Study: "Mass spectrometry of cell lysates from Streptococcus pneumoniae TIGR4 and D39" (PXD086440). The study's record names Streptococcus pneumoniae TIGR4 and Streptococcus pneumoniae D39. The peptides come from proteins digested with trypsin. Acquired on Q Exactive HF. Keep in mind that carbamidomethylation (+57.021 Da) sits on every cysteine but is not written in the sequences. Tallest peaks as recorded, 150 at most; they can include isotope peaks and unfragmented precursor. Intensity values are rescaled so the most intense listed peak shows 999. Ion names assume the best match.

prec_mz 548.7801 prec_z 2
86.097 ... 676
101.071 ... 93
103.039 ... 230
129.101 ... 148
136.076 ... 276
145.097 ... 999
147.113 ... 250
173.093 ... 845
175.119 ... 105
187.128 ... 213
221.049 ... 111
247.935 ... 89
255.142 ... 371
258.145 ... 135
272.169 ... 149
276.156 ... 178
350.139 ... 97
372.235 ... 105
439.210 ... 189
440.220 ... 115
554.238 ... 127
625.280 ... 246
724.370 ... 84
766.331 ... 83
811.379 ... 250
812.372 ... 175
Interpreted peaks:
86.097	imm. L/I
129.101	y1-H2O
136.076	imm. Y
145.097	a2
147.113	y1
173.093	b2
258.145	y2-H2O
276.156	y2
439.210	y3
554.238	y4
625.280	y5
811.379	y7
Assignment: TALSVADYEK
Reliability: 99%
Competing matches: none close
Modifications: none
Formula: C48H77N11O18
Monoisotopic mass: 1095.5448 Da
Precursor mass error: +0.8 ppm
Matched intensity: 68%
Bonds covered: 7 of 9
Species: Streptococcus pneumoniae
Order not fixed by the main ion series: T1-A2, S4-V5